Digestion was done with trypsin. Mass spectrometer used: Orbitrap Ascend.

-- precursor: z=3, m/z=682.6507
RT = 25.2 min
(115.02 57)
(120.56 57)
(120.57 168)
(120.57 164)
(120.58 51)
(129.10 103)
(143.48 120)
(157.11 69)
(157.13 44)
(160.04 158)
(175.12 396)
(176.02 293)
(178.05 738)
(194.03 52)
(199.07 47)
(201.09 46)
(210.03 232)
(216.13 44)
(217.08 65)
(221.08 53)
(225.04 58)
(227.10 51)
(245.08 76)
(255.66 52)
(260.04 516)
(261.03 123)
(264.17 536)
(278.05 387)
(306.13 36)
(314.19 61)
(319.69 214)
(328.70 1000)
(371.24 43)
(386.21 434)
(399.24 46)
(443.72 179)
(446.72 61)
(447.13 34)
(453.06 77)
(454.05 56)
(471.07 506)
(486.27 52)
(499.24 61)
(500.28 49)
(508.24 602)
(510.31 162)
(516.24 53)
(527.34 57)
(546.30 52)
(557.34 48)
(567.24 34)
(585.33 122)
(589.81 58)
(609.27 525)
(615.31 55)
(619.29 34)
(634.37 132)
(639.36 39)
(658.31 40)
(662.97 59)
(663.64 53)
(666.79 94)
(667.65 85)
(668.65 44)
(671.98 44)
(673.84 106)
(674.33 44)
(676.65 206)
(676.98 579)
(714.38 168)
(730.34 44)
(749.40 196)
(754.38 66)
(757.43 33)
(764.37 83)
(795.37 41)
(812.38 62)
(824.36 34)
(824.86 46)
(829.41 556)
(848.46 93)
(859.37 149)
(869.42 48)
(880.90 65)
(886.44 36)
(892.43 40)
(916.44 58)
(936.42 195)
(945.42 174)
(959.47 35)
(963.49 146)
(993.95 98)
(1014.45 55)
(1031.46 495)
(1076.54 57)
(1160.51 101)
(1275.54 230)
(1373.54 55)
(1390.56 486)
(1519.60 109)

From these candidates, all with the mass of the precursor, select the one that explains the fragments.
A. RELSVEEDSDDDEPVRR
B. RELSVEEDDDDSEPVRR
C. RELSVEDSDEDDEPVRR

Chosen: C (RELSVEDSDEDDEPVRR). Ion matches (b and y): 20 for A, 15 for B and 25 for C.

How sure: 0.99
Explained peaks: 328.70 (y5^2), 508.24 (y8^2), 676.98 (p-NH3^3), 829.41 (b7), 264.17 (y4^2), 609.27 (y10^2), 1031.46 (b9), 1390.56 (b12), 386.21 (y6^2), 175.12 (y1), 1275.54 (b11), 319.69 (y5-H2O^2), 676.65 (p-H2O^3), 936.42 (b16^2), 443.72 (y7^2), 945.42 (y16^2), 714.38 (b6), 510.31 (y4-NH3), 585.33 (b5), 1519.60 (b13), 1160.51 (b10), 666.79 (y11^2), 245.08 (ED internal), 157.11 (y1-H2O), 754.38 (y6-NH3), 880.90 (y15^2), 217.08 (ED-CO internal), 812.38 (b7-NH3), 499.24 (y8-H2O^2), 314.19 (y2-NH3), 916.44 (b8), 527.34 (y4), 1373.54 (b12-NH3), 255.66 (y4-NH3^2), 486.27 (b4), 227.10 (EP internal), 557.34 (a5), 869.42 (y7-NH3), 824.86 (y14^2 iso1), 399.24 (b3), 371.24 (a3), 639.36 (y5-NH3), 886.44 (y7), 447.13 (EDSD internal), 824.36 (y14^2)